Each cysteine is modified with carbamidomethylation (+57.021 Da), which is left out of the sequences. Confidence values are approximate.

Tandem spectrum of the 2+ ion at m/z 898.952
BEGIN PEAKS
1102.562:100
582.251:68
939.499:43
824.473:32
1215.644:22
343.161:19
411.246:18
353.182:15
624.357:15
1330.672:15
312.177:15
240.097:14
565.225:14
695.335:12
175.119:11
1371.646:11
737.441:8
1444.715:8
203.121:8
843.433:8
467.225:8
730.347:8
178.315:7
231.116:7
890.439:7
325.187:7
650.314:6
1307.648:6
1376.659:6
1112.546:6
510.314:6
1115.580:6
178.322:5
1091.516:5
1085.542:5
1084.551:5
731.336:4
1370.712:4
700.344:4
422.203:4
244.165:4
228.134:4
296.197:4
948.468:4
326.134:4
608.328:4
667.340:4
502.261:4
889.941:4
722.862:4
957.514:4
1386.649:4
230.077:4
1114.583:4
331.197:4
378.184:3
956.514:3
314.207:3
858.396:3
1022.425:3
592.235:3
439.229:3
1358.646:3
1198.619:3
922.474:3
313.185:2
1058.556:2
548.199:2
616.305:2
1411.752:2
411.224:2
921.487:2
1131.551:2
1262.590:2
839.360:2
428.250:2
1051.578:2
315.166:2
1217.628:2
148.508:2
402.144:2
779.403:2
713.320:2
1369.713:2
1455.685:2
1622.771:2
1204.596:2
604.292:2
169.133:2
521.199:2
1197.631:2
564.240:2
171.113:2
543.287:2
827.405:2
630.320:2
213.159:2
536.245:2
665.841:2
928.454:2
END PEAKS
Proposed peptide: [-17.0265]-QQLNDIYDSLNVVHR, weak, 50%; else [-17.0265]-QQLNDLYDSLNVVHR, weak, 50%
The I/L forms fit the peaks equally well.
Observed mass: 1795.889 Da
Assigned peaks (best match): 175.119 y1, 228.134 internal-LN, 230.077 internal-ND, 240.097 b2, 312.177 y2, 313.185 internal-NVV, 315.166 internal-SLN, 325.187 a3, 343.161 internal-LND, 353.182 b3, 411.246 y3, 439.229 a4, 467.225 b4, 510.314 y4, 564.240 b5-H2O, 565.225 b5-NH3, 582.251 b5, 608.328 y10 2+, 624.357 y5, 665.841 y11 2+, 667.340 a6, 695.335 b6, 722.862 y12 2+, 737.441 y6, 779.403 y13 2+, 824.473 y7, 843.433 y14 2+, 858.396 b7, 889.941 precursor-H2O 2+, 890.439 precursor-NH3 2+, 921.487 y8-H2O, 922.474 y8-NH3, 939.499 y8, 1084.551 y9-H2O, 1085.542 y9-NH3, 1102.562 y9, 1197.631 y10-H2O, 1198.619 y10-NH3, 1215.644 y10, 1330.672 y11, 1386.649 b12, 1444.715 y12, 1622.771 b14

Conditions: Conditions of this sample: organism: Homo sapiens; method: Orbitrap Fusion Lumos, trypsin digest, EThcD. Peptides were produced with trypsin as the protease. Fragmented using HCD.